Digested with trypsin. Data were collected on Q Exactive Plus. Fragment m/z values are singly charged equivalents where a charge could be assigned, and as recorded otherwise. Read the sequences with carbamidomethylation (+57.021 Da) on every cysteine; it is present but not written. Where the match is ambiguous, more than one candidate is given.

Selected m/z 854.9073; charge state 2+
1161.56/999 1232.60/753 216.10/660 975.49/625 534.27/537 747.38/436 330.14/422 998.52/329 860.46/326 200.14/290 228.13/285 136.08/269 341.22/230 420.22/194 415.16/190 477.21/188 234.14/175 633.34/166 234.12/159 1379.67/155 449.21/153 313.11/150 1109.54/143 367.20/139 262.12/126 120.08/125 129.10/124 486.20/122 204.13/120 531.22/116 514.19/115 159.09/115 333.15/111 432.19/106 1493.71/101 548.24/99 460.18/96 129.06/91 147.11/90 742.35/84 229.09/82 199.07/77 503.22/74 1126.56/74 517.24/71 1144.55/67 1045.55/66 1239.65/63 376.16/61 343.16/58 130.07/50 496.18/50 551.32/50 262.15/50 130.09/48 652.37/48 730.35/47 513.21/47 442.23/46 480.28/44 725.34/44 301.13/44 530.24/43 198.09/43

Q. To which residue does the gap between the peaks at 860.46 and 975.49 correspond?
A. The residue matching the gap of 115.03 is aspartate (D), residue mass 115.03.

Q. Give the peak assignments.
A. y1 +K at 147.11, y2 +S at 234.14, y3 +W at 420.22, y4 +N at 534.27, y5 +V at 633.34, y6 +N at 747.38, y7 +I at 860.46, y8 +D at 975.49, y9 +W at 1161.56, y10 +A at 1232.60, y11 +F at 1379.67, y12 +N at 1493.71, b2 +TN at 216.10, b3 +N at 330.14, b4 +F at 477.21, b5 +A at 548.24, y1-H2O at 129.10, y1-NH3 at 130.09, y4-NH3 at 517.24, y6-NH3 at 730.35, y9-NH3 at 1144.55, b2-H2O at 198.09, b2-NH3 at 199.07, b3-NH3 at 313.11, b4-NH3 at 460.18, b5-H2O at 530.24, b5-NH3 at 531.22, a4 at 449.21, int IN-CO at 200.14, int IN at 228.13, int NN at 229.09, int NF-CO at 234.12, int NF at 262.12, int NW at 301.13, int NFA at 333.15, int DIN at 343.16, int NNF at 376.16, int DINV at 442.23, imm F at 120.08, imm W at 159.09

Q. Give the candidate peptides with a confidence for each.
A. TNNFAWDINVNWSK (99%)

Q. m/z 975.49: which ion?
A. Assignment for m/z 975.49: y8, i.e. the last 8 residues (DINVNWSK), charge 1+.

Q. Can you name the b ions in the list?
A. b2, b3, b4 and b5.

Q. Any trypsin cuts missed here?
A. Count: 0.

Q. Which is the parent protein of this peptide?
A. SusC-like TonB-dependent receptor (Fjoh_0403, A5FMY7), residues 810 to 823.